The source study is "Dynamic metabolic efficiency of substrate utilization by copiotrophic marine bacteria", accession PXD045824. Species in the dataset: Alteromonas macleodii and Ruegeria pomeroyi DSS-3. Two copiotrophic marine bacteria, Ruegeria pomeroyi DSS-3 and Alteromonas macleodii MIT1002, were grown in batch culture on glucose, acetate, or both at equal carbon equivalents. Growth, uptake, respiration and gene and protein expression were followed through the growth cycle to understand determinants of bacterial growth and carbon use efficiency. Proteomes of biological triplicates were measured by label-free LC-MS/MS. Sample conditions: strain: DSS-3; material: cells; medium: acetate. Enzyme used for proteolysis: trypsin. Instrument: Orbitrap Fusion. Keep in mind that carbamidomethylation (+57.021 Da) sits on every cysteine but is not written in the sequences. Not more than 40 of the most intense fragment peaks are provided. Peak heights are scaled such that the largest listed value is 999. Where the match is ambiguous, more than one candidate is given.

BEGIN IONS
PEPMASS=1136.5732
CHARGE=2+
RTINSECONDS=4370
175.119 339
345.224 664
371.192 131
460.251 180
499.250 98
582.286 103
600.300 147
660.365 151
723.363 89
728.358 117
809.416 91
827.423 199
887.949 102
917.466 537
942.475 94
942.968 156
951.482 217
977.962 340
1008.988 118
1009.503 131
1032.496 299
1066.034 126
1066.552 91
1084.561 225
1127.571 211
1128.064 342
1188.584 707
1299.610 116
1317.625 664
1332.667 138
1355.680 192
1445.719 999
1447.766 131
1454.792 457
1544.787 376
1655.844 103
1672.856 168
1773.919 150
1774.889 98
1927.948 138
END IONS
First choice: AALDQTQVKEGVDQETVDAVR, confident, 99%
Mass error: -1.1 ppm
Organism: Ruegeria pomeroyi
Observed mass: 2271.132 Da
Residues whose order the peaks leave open: A1-L3, G11-V12, Q14-E15, T16-V17, A19-V20
Annotation: {"y1": 175.12, "y3": 345.22, "y4": 460.25, "y6": 660.37, "y8": 917.47, "y9": 1032.50, "y11": 1188.58, "y12": 1317.63, "y13": 1445.72, "y13++": 723.36, "y14": 1544.79, "y15": 1672.86, "y17++": 951.48, "y18++": 1008.99, "b4": 371.19, "b5": 499.25, "b6": 600.30, "b7": 728.36, "b8": 827.42, "b10": 1084.56, "b13": 1355.68, "y12-H2O": 1299.61, "y17-H2O++": 942.48, "y17-NH3++": 942.97, "b6-H2O": 582.29, "b8-H2O": 809.42, "b10-H2O": 1066.55, "parent-H2O++": 1127.57, "parent-NH3++": 1128.06}